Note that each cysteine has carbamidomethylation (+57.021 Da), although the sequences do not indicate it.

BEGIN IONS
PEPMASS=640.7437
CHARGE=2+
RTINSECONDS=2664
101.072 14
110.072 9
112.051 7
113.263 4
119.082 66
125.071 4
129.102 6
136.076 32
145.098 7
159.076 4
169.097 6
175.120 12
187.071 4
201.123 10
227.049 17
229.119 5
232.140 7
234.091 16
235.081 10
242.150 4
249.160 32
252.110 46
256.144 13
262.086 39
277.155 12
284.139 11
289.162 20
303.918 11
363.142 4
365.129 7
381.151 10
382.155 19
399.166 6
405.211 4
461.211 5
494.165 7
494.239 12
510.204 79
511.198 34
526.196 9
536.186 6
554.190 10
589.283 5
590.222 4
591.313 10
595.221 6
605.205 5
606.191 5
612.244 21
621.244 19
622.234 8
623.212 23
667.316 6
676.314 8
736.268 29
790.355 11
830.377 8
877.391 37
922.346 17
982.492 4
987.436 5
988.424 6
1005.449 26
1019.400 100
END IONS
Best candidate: TCPWDCGDGGR - 0.99
Chemical formula: C50H73N17O19S2
Theoretical neutral mass: 1279.4710 Da
Precursor error: +1.4 ppm
Intensity explained: 35%
Backbone bonds with an ion: 9 of 10
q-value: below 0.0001
Residues whose order the peaks leave open: G7-D8
Fragment ions: y9 (1019.400); y9²⁺ (510.204); b2 (262.086); y7 (736.268); y3 (289.162); y6 (621.244); y8 (922.346); a2 (234.091); y1 (175.120); y2 (232.140); internal PWD (399.166); y5 (461.211); y10²⁺ (590.222)

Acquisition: The sample under study is from Mus musculus. Enzyme used for proteolysis: trypsin. MS instrument: Q Exactive HF-X | fragmentation: HCD.